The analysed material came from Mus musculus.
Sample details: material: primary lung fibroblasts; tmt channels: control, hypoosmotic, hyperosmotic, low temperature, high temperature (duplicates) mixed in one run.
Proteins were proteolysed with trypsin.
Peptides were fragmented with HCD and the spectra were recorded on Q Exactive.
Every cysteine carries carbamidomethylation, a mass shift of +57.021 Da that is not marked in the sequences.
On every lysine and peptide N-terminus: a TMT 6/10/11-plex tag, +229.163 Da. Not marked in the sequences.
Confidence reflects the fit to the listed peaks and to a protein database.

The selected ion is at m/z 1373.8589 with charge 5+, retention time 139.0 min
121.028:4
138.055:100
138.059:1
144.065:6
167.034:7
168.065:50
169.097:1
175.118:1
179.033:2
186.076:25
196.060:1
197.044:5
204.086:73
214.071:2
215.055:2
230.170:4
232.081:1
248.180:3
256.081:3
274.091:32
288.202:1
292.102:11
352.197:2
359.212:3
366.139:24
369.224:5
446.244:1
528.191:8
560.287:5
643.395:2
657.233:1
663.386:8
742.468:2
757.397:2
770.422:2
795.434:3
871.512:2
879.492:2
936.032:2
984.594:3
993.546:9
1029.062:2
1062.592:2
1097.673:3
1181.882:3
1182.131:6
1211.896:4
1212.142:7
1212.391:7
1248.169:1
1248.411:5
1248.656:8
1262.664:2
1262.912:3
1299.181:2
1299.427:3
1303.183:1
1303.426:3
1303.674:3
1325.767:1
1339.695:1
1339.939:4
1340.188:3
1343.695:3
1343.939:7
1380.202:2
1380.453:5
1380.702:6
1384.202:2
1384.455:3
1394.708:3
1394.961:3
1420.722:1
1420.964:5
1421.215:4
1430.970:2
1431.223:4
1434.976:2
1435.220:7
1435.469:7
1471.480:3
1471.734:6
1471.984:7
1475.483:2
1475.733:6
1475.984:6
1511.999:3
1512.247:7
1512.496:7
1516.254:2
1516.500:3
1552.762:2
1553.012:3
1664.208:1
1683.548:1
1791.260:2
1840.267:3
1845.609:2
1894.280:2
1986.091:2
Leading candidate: no reliable match
Measured neutral mass: 6864.258 Da